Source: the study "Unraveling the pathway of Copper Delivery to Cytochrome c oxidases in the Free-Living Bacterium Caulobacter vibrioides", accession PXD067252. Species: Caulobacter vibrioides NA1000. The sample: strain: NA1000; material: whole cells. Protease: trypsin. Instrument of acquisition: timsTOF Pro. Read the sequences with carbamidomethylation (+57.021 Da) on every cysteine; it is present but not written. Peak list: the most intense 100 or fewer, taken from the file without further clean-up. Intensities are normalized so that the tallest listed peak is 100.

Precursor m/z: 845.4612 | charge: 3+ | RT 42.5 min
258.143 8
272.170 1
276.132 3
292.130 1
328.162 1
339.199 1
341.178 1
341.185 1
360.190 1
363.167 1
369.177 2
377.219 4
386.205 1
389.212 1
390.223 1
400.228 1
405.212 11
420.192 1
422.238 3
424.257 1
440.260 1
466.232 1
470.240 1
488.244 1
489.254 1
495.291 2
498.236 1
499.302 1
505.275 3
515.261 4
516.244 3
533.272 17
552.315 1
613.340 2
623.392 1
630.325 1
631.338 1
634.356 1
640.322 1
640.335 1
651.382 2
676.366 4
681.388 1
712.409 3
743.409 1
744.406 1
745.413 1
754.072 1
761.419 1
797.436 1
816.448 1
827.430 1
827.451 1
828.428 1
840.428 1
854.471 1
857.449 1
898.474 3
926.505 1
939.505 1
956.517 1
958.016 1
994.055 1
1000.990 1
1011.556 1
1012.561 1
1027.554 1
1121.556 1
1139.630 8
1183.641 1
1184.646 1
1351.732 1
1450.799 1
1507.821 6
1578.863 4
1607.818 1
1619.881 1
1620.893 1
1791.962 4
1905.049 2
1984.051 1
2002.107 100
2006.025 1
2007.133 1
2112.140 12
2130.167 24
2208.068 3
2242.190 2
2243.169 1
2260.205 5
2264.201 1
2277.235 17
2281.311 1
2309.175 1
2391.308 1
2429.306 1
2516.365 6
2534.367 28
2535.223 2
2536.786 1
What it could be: {"SGLFQPLNVAGVPDKLADVNVQPR": "99%"}
Modified residues: none
Elemental formula: C113H184N32O34
Backbone bonds with an ion: 19 of 23
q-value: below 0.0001
Species: Caulobacter vibrioides
Neutral mass: 2533.362 Da
Peak annotations: 258.143 b3, 272.170 y2, 276.132 internal-FQ, 369.177 internal-GVPD, 377.219 a4, 400.228 y3, 405.212 b4, 424.257 internal-PLNV, 495.291 internal-PLNVA, 499.302 y4, 505.275 a5, 515.261 b5-H2O, 516.244 b5-NH3, 533.272 b5, 552.315 internal-PLNVAG, 613.340 y5, 630.325 b6, 676.366 y12^2, 712.409 y6, 743.409 b7, 744.406 b7 13C, 745.413 b7 13C2, 816.448 y23^3, 827.430 y7, 828.428 y7 13C, 840.428 b8-NH3, 854.471 b17^2, 857.449 b8, 898.474 y8, 956.517 b9, 1011.556 y9, 1012.561 y9 13C, 1027.554 b10, 1183.641 b12, 1351.732 y12, 1450.799 y13, 1507.821 y14, 1578.863 y15, 1619.881 b16-NH3, 1620.893 b16-NH3 13C, 1791.962 y17, 1905.049 y18, 2002.107 y19, 2112.140 y20-H2O, 2130.167 y20, 2260.205 y21-NH3, 2277.235 y21, 2429.306 y23-H2O, 2534.367 precursor